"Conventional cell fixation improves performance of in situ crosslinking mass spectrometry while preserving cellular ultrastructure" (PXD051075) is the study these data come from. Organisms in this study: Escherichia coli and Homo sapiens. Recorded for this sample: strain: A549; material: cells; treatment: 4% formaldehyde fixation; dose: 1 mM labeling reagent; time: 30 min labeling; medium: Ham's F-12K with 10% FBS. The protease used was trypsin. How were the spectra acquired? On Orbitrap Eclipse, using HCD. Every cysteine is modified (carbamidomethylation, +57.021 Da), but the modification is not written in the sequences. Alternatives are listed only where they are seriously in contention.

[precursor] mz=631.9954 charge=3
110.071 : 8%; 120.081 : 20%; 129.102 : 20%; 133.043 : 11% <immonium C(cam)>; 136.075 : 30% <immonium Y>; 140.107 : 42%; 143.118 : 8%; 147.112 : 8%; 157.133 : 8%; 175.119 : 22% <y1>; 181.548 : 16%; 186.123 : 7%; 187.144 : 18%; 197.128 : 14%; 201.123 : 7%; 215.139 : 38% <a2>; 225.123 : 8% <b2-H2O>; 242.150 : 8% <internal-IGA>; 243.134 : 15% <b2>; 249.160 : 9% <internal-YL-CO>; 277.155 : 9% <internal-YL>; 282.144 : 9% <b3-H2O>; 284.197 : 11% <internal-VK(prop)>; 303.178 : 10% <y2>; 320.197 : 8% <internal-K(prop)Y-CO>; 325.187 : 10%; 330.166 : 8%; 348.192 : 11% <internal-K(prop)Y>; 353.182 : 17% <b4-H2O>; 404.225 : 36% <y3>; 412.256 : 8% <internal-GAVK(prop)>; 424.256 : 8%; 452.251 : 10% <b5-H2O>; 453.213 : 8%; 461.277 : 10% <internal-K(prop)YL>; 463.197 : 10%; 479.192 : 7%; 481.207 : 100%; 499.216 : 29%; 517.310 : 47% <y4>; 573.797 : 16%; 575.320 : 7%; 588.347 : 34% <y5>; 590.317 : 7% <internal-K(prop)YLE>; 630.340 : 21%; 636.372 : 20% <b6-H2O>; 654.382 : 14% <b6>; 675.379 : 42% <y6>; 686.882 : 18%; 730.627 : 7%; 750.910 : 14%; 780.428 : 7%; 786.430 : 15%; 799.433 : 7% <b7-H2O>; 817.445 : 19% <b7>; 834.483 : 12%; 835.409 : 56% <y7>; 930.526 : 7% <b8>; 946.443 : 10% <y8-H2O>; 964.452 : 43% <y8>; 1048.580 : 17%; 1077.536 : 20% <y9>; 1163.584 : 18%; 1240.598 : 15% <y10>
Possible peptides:
* EIGAVK(prop)YLECSALTQR: 90%
Modifications: propionylation on K6 | Share of listed intensity explained: 55% | Bond coverage: 11 of 15 | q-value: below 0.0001 | From protein: Ras-related C3 botulinum toxin substrate 1 (RAC1, P63000) | Location: 148-163 | Order taken from the database: E1-I2, G3-K6